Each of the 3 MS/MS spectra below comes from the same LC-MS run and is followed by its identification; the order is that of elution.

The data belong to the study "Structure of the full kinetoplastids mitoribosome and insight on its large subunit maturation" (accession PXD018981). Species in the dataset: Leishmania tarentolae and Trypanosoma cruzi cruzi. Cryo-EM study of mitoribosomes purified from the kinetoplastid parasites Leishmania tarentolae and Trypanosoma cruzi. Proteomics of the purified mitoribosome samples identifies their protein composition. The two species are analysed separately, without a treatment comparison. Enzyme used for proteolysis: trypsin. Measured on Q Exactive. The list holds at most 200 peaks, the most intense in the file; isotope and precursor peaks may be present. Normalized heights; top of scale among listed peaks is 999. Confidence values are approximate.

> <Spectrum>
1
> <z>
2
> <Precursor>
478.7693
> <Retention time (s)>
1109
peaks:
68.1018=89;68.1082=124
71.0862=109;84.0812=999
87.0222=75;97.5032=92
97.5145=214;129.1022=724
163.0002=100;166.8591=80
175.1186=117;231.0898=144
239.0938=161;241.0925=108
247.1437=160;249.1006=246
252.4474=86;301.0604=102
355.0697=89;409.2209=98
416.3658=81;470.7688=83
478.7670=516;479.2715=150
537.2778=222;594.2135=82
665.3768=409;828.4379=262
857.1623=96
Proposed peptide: KYKQYAR [firm]
Mods: none
Intensity explained: 48%
Ions assigned:
- 84.0812: imm K-NH3
- 478.7670: parent²⁺
- 665.3768: y5
- 828.4379: y6
- 537.2778: y4
- 479.2715: parent²⁺+i
- 175.1186: y1
- 409.2209: y3

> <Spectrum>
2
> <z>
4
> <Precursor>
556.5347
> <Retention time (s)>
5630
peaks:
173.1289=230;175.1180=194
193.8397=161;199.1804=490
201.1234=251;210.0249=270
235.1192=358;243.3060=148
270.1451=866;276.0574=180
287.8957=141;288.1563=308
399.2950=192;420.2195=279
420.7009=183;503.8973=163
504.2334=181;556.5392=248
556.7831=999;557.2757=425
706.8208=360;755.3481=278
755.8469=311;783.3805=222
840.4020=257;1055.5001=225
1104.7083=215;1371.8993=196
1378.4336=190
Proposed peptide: SSLILSLPHGYSGAGPEHSSAR [good]
Mods: none
Intensity explained: 58%
Ions assigned:
- 270.1451: b3-H2O
- 706.8208: y14²⁺
- 235.1192: internal PH
- 755.8469: y15²⁺+i
- 288.1563: b3
- 420.2195: y4
- 755.3481: y15²⁺
- 840.4020: y8
- 201.1234: internal SL
- 556.5392: parent⁴⁺
- 173.1289: internal SL-CO
- 1055.5001: y11
- 783.3805: y7
- 175.1180: y1
- 420.7009: y8²⁺
- 504.2334: y15³⁺+i
- 503.8973: y15³⁺

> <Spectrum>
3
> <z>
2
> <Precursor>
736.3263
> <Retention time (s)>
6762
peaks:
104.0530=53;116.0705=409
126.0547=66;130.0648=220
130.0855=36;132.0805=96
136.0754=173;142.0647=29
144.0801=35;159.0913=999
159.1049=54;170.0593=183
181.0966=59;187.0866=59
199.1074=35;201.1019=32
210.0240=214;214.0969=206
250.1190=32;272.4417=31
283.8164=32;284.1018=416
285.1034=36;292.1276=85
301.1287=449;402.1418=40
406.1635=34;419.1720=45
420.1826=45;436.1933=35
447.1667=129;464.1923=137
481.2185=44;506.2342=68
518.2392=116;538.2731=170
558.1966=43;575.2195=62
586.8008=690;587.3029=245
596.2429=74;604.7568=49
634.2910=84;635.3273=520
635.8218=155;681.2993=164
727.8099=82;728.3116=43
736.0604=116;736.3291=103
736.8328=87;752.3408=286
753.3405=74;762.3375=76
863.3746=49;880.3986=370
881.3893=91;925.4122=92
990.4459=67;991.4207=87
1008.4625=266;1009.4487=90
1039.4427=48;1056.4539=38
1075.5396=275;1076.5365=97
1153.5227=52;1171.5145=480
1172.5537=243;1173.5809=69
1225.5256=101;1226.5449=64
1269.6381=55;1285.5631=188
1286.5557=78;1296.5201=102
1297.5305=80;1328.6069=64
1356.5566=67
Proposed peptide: WNGLKAC[+57.0215]C[+57.0215]DGYK [good]
Mods: carbamidomethylation on C7 and carbamidomethylation on C8
Intensity explained: 30%
Ions assigned:
- 159.0913: imm W
- 1171.5145: y10
- 301.1287: b2
- 284.1018: b2-NH3
- 1285.5631: y11
- 136.0754: imm Y
- 736.3291: parent²⁺
- 736.8328: parent²⁺+i
- 634.2910: y11-H2O²⁺
- 727.8099: parent-NH3²⁺
- 1286.5557: y11+i
- 990.4459: b8
- 1153.5227: y10-H2O
- 728.3116: parent-NH3²⁺+i
- 130.0855: y1-NH3
- 285.1034: b2-NH3+i